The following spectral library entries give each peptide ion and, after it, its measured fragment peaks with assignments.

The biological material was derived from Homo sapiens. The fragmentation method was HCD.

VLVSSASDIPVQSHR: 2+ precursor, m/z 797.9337
129.1023:12
136.0759:11
175.1192:36 = y1
185.1649:51 = a2
187.1078:10 = int(VS)
209.0922:10
213.1599:78 = b2
215.1392:13
229.1183:9 = int(DI)
242.1499:41
244.1656:16
246.1560:18
312.2281:11 = b3
325.1506:11
330.1662:11
343.1612:27
351.1412:14
353.1806:10
370.2085:40
381.1892:10
410.2025:17
436.2305:18
464.2251:12
544.3046:14
544.8062:15
577.2960:11
611.3514:10
684.3431:26
723.3901:100 = y6
754.3793:10
836.4741:39 = y7
928.4742:13
951.5036:15 = y8
1038.5336:36 = y9
1070.5814:10
1109.5686:24 = y10
1153.5850:48
1196.6060:21 = y11
1283.6337:50 = y12
1382.6991:16 = y13
How sure: 99%

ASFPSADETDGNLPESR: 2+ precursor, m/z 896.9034
120.0808:59 = imm. F
157.0973:13 = int(PS-CO)
159.0768:6 = b2
167.0816:10 = int(PS-H2O)
175.1192:16 = y1
185.0923:15 = int(PS)
217.1337:8
238.1188:15 = int(PSA-H2O)
256.1294:13 = int(PSA)
262.1510:32 = y2
288.1344:23 = b3-H2O
330.1448:6
347.1673:6
371.1563:35 = int(PSAD)
391.1942:6 = y3
471.2190:13 = y4-NH3
488.2463:100 = y4
500.1984:14 = int(PSADE)
601.3307:17 = y5
716.2732:7
735.3311:9 = y14-H2O++
744.3340:34 = y14++
772.3951:64 = y7
817.8741:6 = y15++
853.4269:7
853.4917:7
854.3434:6
879.3947:7
880.3204:6
887.3478:7
887.4205:30 = y8
988.4691:54 = y9
1000.4225:10
1099.5010:7 = y10-H2O
1117.5126:37 = y10
1232.5385:44 = y11
1303.5764:39 = y12
1372.6053:7 = y13-H2O
1390.6084:51 = y13
1487.6613:61 = y14
How sure: 99%

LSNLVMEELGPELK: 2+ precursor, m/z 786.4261
129.1022:19 = y1-H2O
147.1130:16 = y1
173.0918:16
175.1188:15
200.1393:25 = int(NL-CO)
201.0868:15
201.1236:15 = b2
202.0824:17 = int(SN)
203.1391:15
228.1340:18 = int(NL)
231.0977:14
256.0930:22
260.1969:18 = y2
283.1398:16
284.1243:17 = int(GPE)
297.1556:31 = b3-H2O
315.1664:81 = b3
328.1136:19
369.2124:18
397.2077:16 = int(ELGP)
400.2555:29 = a4
411.1992:50
428.2501:34 = b4
466.2399:15
482.2968:16
486.2922:43 = y4
500.7726:15
542.2391:44
543.3138:68 = y5
641.3057:23
656.3986:31 = y6
715.4115:18
862.4775:42
914.4819:29 = y8
999.5377:21
1045.5232:100 = y9
1070.5743:16
1144.5925:54 = y10
1186.6056:16
1257.6744:14 = y11
How sure: 90%